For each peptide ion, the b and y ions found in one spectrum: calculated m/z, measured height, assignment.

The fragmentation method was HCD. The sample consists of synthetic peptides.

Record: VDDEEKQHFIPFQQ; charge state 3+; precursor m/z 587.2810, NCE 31
[147.076, 1.00] [y1]
[215.103, 0.14] [b2]
[275.135, 0.06] [y2]
[330.130, 0.08] [b3]
[459.172, 0.06] [b4]
[491.217, 0.20] [b8 2+]
[519.256, 0.06] [y4]
[564.751, 0.47] [b9 2+]
[588.215, 0.04] [b5]
[621.293, 0.49] [b10 2+]
[632.340, 0.01] [y5]
[669.820, 0.21] [b11 2+]
[716.310, 0.01] [b6]
[743.354, 0.24] [b12 2+]
[807.383, 0.05] [b13 2+]
[844.368, 0.04] [b7]
[981.427, 0.11] [b8]
[1128.496, 0.13] [b9]
[1241.580, 0.41] [b10]

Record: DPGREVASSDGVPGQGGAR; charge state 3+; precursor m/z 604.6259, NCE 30
[175.119, 0.03] [y1]
[213.087, 0.02] [b2]
[303.178, 0.02] [y3]
[321.670, 0.51] [y7 2+]
[360.199, 0.05] [y4]
[371.204, 0.02] [y8 2+]
[406.698, 0.02] [b8 2+]
[450.215, 0.03] [b9 2+]
[488.258, 0.05] [y5]
[507.728, 0.04] [b10 2+]
[536.239, 0.11] [b11 2+]
[545.279, 0.14] [y6]
[585.773, 0.02] [b12 2+]
[642.332, 1.00] [y7]
[654.321, 0.03] [b6]
[725.358, 0.06] [b7]
[798.422, 0.03] [y9]
[800.395, 0.03] [y17 2+]
[812.390, 0.02] [b8]
[899.422, 0.04] [b9]
[1071.470, 0.22] [b11]
[1170.539, 0.12] [b12]

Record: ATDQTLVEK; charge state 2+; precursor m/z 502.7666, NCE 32
[147.113, 0.17] [y1]
[173.092, 0.44] [b2]
[244.658, 0.01] [y4 2+]
[276.155, 0.25] [y2]
[288.119, 0.03] [b3]
[359.211, 0.02] [y6 2+]
[375.224, 0.28] [y3]
[416.178, 0.02] [b4]
[416.724, 0.02] [y7 2+]
[467.248, 0.07] [y8 2+]
[488.308, 0.18] [y4]
[517.225, 0.02] [b5]
[589.356, 0.42] [y5]
[630.309, 0.01] [b6]
[717.414, 0.32] [y6]
[729.378, 0.01] [b7]
[832.441, 1.00] [y7]
[933.489, 0.13] [y8]

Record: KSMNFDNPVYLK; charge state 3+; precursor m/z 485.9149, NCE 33
[147.113, 0.67] [y1]
[216.134, 0.09] [b2]
[260.197, 0.50] [y2]
[310.194, 0.48] [y5 2+]
[347.175, 0.21] [b3]
[423.260, 0.71] [y3]
[461.218, 0.34] [b4]
[522.329, 0.37] [y4]
[608.286, 0.26] [b5]
[619.381, 1.00] [y5]
[723.313, 0.42] [b6]
[733.424, 0.16] [y6]
[837.356, 0.22] [b7]
[848.451, 0.05] [y7]

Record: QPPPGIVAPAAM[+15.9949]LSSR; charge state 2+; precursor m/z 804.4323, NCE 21
[175.119, 0.01] [y1]
[226.119, 0.01] [b2]
[349.183, 0.01] [y3]
[691.877, 1.00] [y14 2+]
[740.403, 0.06] [y15 2+]
[848.429, 0.29] [y8]
[919.467, 0.39] [y9]
[1018.535, 0.26] [y10]
[1131.619, 0.02] [y11]
[1285.693, 0.02] [y13]
[1382.746, 0.05] [y14]